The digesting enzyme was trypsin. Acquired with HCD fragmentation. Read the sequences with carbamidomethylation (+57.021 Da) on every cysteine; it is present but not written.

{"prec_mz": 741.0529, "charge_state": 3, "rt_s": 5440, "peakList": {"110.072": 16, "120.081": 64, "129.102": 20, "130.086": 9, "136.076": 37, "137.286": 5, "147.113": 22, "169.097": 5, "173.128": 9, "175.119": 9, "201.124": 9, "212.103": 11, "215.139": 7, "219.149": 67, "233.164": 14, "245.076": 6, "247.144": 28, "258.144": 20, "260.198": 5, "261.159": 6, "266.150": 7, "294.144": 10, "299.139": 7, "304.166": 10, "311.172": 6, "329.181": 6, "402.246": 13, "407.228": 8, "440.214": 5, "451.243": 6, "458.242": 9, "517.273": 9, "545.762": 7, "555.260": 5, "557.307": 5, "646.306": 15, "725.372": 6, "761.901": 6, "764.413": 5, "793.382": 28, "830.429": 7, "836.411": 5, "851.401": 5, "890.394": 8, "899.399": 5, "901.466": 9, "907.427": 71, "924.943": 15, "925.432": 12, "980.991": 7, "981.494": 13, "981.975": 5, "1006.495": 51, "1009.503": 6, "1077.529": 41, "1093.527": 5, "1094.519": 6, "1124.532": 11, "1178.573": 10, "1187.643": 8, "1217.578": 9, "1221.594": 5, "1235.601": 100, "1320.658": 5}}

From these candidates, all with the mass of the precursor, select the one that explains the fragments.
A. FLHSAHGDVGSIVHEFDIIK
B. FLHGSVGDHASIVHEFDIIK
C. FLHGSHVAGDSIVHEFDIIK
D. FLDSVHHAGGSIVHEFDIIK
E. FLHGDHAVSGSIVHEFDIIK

Option D.

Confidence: 99%
Labelled peaks: 110.072 (immonium H), 120.081 (immonium F), 129.102 (y1-H2O), 130.086 (y1-NH3), 147.113 (y1), 233.164 (a2), 258.144 (internal-GSI), 260.198 (y2), 261.159 (b2), 451.243 (y7^2+), 545.762 (b11-H2O^2+), 761.901 (y14^2+), 764.413 (y6), 830.429 (y15^2+), 836.411 (b7), 901.466 (y7), 907.427 (b8), 924.943 (b17^2+), 980.991 (y18^2+), 981.494 (b18^2+), 1221.594 (b12), 1320.658 (b13)